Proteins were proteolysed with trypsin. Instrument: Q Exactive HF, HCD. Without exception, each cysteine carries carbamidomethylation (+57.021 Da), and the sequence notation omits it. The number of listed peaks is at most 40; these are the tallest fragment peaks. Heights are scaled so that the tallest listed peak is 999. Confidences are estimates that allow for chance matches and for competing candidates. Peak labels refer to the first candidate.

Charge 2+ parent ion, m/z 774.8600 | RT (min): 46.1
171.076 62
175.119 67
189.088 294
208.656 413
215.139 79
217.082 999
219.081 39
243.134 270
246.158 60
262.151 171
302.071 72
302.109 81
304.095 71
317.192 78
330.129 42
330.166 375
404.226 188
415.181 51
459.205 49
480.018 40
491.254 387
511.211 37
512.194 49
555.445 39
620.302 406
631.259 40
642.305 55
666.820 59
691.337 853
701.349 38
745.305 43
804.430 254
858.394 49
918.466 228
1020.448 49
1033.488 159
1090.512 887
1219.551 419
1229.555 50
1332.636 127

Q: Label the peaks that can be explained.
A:
- 175.119: y1
- 189.088: a2
- 215.139: int(EL-CO)
- 217.082: b2
- 243.134: int(EL)
- 246.158: y2
- 317.192: y3
- 330.166: b3
- 404.226: y4
- 415.181: int(LEGD)
- 459.205: b4
- 491.254: y5
- 620.302: y6
- 631.259: b6
- 666.820: y13 2+
- 691.337: y7
- 745.305: b7
- 804.430: y8
- 858.394: b8
- 918.466: y9
- 1033.488: y10
- 1090.512: y11
- 1219.551: y12
- 1332.636: y13

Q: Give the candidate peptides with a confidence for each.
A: SELEGDNLAESSAAR [0.99]

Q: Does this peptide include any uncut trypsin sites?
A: Count: 0.